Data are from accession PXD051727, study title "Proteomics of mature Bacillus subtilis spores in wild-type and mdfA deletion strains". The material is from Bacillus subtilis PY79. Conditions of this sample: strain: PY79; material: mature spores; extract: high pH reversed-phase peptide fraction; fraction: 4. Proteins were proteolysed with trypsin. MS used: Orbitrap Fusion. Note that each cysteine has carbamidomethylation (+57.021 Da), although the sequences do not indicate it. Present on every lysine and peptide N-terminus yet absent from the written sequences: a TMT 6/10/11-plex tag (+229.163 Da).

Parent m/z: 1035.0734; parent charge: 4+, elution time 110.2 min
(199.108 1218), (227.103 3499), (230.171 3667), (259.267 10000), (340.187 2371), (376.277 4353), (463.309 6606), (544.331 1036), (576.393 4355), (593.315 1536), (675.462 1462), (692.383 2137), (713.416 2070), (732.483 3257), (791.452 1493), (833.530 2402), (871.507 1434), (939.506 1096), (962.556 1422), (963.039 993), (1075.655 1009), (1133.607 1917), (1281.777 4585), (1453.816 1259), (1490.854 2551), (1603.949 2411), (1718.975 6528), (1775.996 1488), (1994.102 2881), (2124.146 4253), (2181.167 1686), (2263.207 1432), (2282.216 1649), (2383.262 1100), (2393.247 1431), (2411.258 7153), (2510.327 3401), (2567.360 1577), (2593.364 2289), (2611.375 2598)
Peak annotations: 376.28 y1 | 463.31 y2 | 576.39 y3 | 675.46 y4 | 732.48 y5 | 833.53 y6 | 1075.66 y8 | 593.32 b3 | 692.38 b4 | 791.45 b5 | 1133.61 b8 | 1490.85 b9 | 1603.95 b10 | 1718.98 b11 | 1776.00 b12 | 1994.10 b14 | 2263.21 b17-18 | 2393.25 b18-17 | 2593.36 b20-17 | 199.11 int TP | 227.10 int PE | 340.19 int PEL | 230.17 intact tag
Proposed sequence: EYAVVNLDKLN(+0.98)GFAEGTEVTPELLLETGVISK
Est. probability: 95%
Could also be: none
Formula: C179[13C]12H309N38[15N]3O59
Monoisotopic mass: 4136.2753 Da
Bond coverage: 16 of 31
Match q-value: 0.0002
From protein: Large ribosomal subunit protein uL15 (rplO, P19946)
Residues: 73-104
Organism: Bacillus subtilis
Order not fixed by the main ion series: E1-A3, N6-D8, F13-A14, E15-L24, L25-E26